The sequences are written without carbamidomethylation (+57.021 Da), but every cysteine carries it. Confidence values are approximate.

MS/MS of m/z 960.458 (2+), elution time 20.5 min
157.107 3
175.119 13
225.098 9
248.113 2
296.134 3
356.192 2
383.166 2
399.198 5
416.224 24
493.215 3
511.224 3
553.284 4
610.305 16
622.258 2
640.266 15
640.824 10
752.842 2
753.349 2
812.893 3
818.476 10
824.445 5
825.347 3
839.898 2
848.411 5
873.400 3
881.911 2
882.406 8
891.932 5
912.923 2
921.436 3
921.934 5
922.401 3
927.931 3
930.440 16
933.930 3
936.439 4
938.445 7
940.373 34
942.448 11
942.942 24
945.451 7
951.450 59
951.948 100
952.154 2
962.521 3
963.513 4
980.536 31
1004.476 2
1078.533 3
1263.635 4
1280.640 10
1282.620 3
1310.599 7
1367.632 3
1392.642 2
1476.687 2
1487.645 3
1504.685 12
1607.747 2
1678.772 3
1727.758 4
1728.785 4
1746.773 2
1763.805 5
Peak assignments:
  175.119 y1 +R
  416.224 y4 +PGS
  553.284 y5 +H
  610.305 y6 +G
  980.536 y9 +TIR
  1280.640 y12 +GQD
  640.824 y12^2
  812.893 y15^2 +SQE
  848.411 y16^2 +A
  891.932 y17^2 +S
  225.098 b2 +HS
  296.134 b3 +A
  383.166 b4 +S
  511.224 b5 +Q
  640.266 b6 +E
  825.347 b8 +GQ
  940.373 b9 +D
  1310.599 b12 +TIR
  1367.632 b13 +G
  1504.685 b14 +H
  752.842 b14^2
  873.400 b17^2 +PGS
  157.107 y1-H2O
  399.198 y4-NH3
  962.521 y9-H2O
  963.513 y9-NH3
  1078.533 y10-NH3
  1607.747 y15-NH3
  1678.772 y16-NH3
  839.898 y16-NH3^2
  493.215 b5-H2O
  622.258 b6-H2O
  1487.645 b14-NH3
  1476.687 a14
  951.450 prec-H2O^2
  951.948 prec-NH3^2
  753.349 b14^2 iso1
Best match: HSASQEGQDTIRGHPGSR, 0.99
Monoisotopic mass: 1918.8994 Da; Share of listed intensity explained: 74%; Bonds covered: 12 of 17; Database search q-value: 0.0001; From protein: Filaggrin (FLG, P20930); Residues: 3748-3765; Precursor neutral mass: 1918.901 Da; Order not shown by the fragments: G7-Q8, T10-R12, P15-S17

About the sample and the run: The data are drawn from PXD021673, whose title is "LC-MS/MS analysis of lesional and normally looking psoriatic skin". The sample derives from Homo sapiens. Enzymatic digestion was performed using trypsin. Acquisition: HCD on Q Exactive.